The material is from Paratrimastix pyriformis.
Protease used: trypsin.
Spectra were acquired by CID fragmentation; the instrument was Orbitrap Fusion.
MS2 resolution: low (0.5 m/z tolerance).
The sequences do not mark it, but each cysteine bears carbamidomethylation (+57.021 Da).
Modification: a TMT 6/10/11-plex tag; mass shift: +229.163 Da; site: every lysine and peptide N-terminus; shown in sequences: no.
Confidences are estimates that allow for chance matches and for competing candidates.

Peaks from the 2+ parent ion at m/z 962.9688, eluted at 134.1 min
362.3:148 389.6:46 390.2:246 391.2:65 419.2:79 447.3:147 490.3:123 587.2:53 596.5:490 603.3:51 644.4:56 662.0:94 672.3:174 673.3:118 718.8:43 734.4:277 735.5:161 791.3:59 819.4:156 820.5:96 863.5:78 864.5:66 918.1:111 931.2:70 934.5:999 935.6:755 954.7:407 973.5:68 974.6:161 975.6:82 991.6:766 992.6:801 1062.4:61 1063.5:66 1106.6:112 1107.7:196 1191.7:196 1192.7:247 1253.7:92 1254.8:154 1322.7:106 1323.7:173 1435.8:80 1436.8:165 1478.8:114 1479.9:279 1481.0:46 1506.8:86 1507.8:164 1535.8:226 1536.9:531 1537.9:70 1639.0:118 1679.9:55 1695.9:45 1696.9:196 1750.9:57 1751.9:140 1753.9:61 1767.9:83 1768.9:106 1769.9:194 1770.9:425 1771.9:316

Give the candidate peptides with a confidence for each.
CGPQFDQEMLAMLR
Match confidence: firm
Alternative assignments: none

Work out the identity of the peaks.
ion	m/z
y4	490.3
y5	603.3
y6	734.4
y7	863.5
y8	991.6
y9	1106.6
y10	1253.7
y12	1478.8
y13	1535.8
b1	390.2
b2	447.3
b4	672.3
b5	819.4
b6	934.5
b7	1062.4
b8	1191.7
b9	1322.7
b10	1435.8
b11	1506.8
b13	1750.9
y8-18	973.5
y8-17	974.6
a1	362.3
a4	644.4
b1 13C	391.2
y6 13C	735.5
b5 13C	820.5
b6 13C	935.6
y8-17 13C	975.6

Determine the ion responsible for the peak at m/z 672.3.
Ion b4 is the peak at m/z 672.3: the first 4 residues (CGPQ), charge 1+.

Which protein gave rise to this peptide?
Ribosome production factor 1 (PAPYR_6219, A0ABQ8UI52), residues 968 to 981.